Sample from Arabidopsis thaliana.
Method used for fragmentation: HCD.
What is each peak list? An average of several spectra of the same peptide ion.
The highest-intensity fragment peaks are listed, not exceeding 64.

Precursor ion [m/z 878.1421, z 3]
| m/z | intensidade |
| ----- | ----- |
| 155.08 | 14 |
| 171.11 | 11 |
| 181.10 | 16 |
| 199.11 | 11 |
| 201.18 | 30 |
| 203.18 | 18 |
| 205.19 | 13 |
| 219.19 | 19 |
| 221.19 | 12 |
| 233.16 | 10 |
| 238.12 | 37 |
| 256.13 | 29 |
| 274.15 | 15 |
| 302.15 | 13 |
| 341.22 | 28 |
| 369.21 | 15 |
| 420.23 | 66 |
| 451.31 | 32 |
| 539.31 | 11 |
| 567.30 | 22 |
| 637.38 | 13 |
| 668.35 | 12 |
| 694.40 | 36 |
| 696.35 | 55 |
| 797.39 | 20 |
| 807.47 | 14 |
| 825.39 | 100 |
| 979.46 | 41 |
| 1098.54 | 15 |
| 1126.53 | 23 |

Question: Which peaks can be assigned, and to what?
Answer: {"451.31": "y1", "637.38": "y3", "694.40": "y4", "420.23": "b1", "567.30": "b2", "696.35": "b3", "825.39": "b4", "979.46": "b6", "1126.53": "b7", "539.31": "a2", "668.35": "a3", "797.39": "a4", "1098.54": "a7", "155.08": "internal PG", "171.11": "internal GL", "181.10": "internal PT-H2O", "199.11": "internal PT", "238.12": "internal PTG-H2O", "256.13": "internal PTG", "302.15": "internal PGF", "369.21": "internal PTGL"}

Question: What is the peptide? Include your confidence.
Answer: [iTRAQ8plex]-DFEEPGFLAPTGLFLGGEK[iTRAQ8plex] [secure]

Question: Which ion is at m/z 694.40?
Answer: The ion y4 accounts for m/z 694.40: the last 4 residues (GGEK), charge 1+.

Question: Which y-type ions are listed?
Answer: y1, y3 and y4.

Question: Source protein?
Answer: Profilin-1 (PRF1, Q42449), residues 53 to 71.